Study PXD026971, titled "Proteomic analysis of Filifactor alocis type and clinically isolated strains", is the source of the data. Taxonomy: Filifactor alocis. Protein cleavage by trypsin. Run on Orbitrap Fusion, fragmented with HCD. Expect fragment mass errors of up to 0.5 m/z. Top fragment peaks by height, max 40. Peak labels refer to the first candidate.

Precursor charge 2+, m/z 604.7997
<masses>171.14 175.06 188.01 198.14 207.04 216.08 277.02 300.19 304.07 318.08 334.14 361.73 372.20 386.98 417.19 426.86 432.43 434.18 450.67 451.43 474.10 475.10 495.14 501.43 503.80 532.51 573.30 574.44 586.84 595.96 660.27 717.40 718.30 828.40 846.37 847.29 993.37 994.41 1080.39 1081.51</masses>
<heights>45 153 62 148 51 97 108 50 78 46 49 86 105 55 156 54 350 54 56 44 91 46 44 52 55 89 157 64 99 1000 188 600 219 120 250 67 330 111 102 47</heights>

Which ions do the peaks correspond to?
175.06 y1 +R, 304.07 y2 +E, 417.19 y3 +I, 573.30 y5 +GV, 660.27 y6 +S, 717.40 y7 +G, 846.37 y8 +E, 993.37 y9 +F, 1080.39 y10 +S, 216.08 b2 +QS, 828.40 y8-18, 198.14 b2-18, 474.10 b4-18, 188.01 a2, 595.96 precursor-18^2, 574.44 y5 iso1, 718.30 y7 iso1, 847.29 y8 iso1, 994.41 y9 iso1, 1081.51 y10 iso1

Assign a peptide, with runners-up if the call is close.
QSFEGSGVIER (0.99)

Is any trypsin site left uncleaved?
No site was missed.